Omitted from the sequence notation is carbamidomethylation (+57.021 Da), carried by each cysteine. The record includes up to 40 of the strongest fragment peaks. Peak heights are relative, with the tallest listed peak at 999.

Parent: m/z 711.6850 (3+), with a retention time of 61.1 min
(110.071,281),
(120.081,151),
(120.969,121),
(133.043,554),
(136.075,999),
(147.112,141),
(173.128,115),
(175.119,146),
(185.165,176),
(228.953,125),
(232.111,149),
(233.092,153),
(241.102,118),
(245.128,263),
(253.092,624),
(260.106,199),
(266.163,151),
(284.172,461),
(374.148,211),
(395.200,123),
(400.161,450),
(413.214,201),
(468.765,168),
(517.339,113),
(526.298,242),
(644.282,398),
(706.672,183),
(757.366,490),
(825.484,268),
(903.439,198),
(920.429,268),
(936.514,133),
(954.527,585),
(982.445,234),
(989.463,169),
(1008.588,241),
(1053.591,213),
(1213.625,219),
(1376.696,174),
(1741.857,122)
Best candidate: DHFPFIYCVESLVIEHK (confident)
Modifications: only the fixed ones
Calculated mass: 2132.0401 Da
Precursor error: -3.2 ppm
Bonds covered: 12 of 16
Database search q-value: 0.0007
Precursor neutral mass: 2132.033 Da
Residues whose order the peaks leave open: D1-H2, P4-F5, S11-V13
Identified fragments:
(110.071,281) = imm. H,
(120.081,151) = imm. F,
(120.969,121) = n/a,
(133.043,554) = imm. C(cam),
(136.075,999) = imm. Y,
(147.112,141) = y1,
(173.128,115) = n/a,
(175.119,146) = n/a,
(185.165,176) = n/a,
(228.953,125) = n/a,
(232.111,149) = CV-CO internal,
(233.092,153) = n/a,
(241.102,118) = n/a,
(245.128,263) = FP internal,
(253.092,624) = b2,
(260.106,199) = CV internal,
(266.163,151) = y2-H2O,
(284.172,461) = y2,
(374.148,211) = n/a,
(395.200,123) = y3-H2O,
(400.161,450) = b3,
(413.214,201) = y3,
(468.765,168) = y8-H2O++,
(517.339,113) = n/a,
(526.298,242) = y4,
(644.282,398) = b5,
(706.672,183) = n/a,
(757.366,490) = b6,
(825.484,268) = y7,
(903.439,198) = n/a,
(920.429,268) = b7,
(936.514,133) = y8-H2O,
(954.527,585) = y8,
(982.445,234) = n/a,
(989.463,169) = n/a,
(1008.588,241) = n/a,
(1053.591,213) = y9,
(1213.625,219) = y10,
(1376.696,174) = y11,
(1741.857,122) = n/a

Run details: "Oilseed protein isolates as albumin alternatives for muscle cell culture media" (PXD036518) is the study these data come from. Sample details: organism: Brassica napus; material: rapeseed protein isolate; extract: alkaline extraction, acid precipitation, soluble at pH 7.2, ultrafiltration 3 kDa. Digestion enzyme: trypsin. Fragmentation by HCD; spectra measured on Orbitrap Exploris 480.